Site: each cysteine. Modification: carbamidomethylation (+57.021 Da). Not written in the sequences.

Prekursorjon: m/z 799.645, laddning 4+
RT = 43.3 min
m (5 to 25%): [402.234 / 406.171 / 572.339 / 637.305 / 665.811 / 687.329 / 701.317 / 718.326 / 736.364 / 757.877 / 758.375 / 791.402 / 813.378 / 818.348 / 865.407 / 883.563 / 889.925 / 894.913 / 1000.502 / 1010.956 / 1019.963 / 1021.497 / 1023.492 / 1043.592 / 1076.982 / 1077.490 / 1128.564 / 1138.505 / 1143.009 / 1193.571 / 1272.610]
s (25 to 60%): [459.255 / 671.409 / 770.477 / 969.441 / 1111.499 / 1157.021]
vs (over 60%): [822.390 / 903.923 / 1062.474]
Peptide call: NSGAHAVVEGVGDHALEYMTGGCIVVLGPTGK [0.99]
Monoisotopic mass: 3194.5489 Da
Backbone bonds with an ion: 18 of 31
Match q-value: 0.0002
Order taken from the database: N1-V7, G10-V11, G12-H14, P29-K32
Matched peaks:
402.234: y(4)
459.255: y(5)
572.339: y(6)
637.305: b(7)
665.811: b(14)++
671.409: y(7)
701.317: b(15)++
718.326: b(22)+++
736.364: b(8)
757.877: b(16)++
758.375: b(16)++ iso1
770.477: y(8)
813.378: b(17)-H2O++
822.390: b(17)++
865.407: b(9)
883.563: y(9)
894.913: b(18)-H2O++
903.923: b(18)++
969.441: b(19)++
1010.956: b(20)-H2O++
1019.963: b(20)++
1021.497: b(11)
1043.592: y(10)
1076.982: b(22)++
1077.490: b(22)++ iso1
1128.564: y(22)-H2O++

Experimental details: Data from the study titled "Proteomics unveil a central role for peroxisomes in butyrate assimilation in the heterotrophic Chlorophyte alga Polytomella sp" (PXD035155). Taxonomy: Polytomella sp. SAG 198.80. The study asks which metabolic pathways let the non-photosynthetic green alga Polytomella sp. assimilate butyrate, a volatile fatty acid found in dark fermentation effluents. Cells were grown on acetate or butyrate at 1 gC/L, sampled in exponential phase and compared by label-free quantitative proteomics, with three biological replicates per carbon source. Recorded for this sample: strain: SAG 198.80; material: cells; medium: HBP medium with butyrate (1 gC/L); time: exponential growth phase. The sample was digested using trypsin. Analysis was carried out on Q Exactive HF.